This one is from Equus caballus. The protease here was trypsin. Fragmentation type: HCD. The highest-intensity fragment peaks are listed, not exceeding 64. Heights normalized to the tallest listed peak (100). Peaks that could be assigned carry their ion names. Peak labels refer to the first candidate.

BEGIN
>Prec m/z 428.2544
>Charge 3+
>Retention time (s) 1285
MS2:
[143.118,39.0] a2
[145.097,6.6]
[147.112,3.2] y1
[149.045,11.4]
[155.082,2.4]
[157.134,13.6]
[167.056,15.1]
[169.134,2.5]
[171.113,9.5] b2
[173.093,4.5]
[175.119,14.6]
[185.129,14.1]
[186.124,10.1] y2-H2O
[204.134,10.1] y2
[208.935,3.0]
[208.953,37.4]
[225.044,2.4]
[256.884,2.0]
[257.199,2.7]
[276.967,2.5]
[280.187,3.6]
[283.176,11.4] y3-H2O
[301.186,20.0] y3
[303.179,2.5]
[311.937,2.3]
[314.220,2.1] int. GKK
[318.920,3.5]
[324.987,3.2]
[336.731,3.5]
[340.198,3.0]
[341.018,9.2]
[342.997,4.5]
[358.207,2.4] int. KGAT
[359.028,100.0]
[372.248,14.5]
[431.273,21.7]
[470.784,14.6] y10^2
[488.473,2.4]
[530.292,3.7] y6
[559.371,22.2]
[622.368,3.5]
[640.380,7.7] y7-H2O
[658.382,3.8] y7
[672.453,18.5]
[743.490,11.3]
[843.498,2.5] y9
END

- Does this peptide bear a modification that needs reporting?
  Modifications to report: none.

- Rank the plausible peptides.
  1. AVATPGKKGATPGK - 99%

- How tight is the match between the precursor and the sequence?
  Expected m/z 428.2541; deviation +0.7 ppm.